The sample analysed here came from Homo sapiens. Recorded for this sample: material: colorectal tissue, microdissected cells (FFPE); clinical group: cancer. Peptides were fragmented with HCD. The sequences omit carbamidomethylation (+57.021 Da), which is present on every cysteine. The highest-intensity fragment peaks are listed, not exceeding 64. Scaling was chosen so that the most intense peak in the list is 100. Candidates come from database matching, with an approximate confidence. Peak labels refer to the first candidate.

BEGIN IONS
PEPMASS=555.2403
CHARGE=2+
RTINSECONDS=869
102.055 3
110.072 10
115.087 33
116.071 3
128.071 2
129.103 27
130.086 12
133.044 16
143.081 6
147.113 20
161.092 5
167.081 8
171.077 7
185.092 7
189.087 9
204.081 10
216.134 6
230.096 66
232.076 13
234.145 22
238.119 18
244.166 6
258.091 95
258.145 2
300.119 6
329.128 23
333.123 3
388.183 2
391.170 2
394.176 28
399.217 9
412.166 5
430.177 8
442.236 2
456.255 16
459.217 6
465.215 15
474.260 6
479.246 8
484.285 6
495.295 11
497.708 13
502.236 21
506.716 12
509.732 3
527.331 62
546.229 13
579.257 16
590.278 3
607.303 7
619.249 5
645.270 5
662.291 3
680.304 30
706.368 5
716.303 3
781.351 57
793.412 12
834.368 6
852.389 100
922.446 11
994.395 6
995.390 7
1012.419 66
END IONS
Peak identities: {"129.103": "y1-H2O", "130.086": "y1-NH3", "133.044": "imm C(cam)", "147.113": "y1", "204.081": "internal CA-CO", "216.134": "y2-H2O", "230.096": "a2", "232.076": "internal CA", "234.145": "y2", "258.091": "b2", "329.128": "b3", "333.123": "internal CAT", "388.183": "internal ATTN", "394.176": "y3", "412.166": "b4-H2O", "430.177": "b4", "465.215": "y4", "497.708": "y9-H2O^2", "506.716": "y9^2", "546.229": "parent-H2O^2", "579.257": "y5", "645.270": "b6", "662.291": "y6-H2O", "680.304": "y6", "716.303": "b7", "781.351": "y7", "852.389": "y8", "995.390": "y9-NH3", "1012.419": "y9"}
Assignment: PCATTNACSK
Match confidence: 0.99
Calculated mass: 1108.4641 Da
Explained intensity: 68%
Source protein: Keratin, type I cuticular Ha1 (KRT31, Q15323)
Protein's organism: Homo sapiens